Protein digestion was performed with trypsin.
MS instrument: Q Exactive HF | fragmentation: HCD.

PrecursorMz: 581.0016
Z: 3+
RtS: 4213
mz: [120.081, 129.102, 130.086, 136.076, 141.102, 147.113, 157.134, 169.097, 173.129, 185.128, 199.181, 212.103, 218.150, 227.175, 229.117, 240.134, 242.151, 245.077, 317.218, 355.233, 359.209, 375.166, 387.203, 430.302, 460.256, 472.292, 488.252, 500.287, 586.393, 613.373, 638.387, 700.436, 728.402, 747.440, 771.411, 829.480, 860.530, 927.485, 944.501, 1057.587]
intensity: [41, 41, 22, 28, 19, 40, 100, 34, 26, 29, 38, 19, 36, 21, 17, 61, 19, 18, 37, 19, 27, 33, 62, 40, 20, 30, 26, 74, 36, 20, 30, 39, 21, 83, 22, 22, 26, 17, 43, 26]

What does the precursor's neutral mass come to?
Result 1739.983 Da; calc: (m/z − 1.00728) × 3.

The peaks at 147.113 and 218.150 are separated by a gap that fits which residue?
The step is 71.037; alanine (A) has residue mass 71.037 and matches it.

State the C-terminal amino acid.
K, lysine.

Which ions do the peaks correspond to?
147.113 is y1, 218.150 is y2, 317.218 is y3, 430.302 is y4, 586.393 is y6, 700.436 is y7, 829.480 is y8, 944.501 is y9, 1057.587 is y10, 185.128 is b2, 129.102 is y1-H2O, 130.086 is y1-NH3, 927.485 is y9-NH3, 157.134 is a2, 240.134 is int. PAA, 387.203 is int. PAAF, 500.287 is int. PAAFL, 613.373 is int. PAAFLL, 120.081 is imm. F

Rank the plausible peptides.
AIPAAFLLDENGVIVAK
Match probability: 99%

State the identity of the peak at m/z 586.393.
m/z 586.393 represents y6, namely the last 6 residues (GVIVAK), charge 1+.

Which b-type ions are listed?
b2.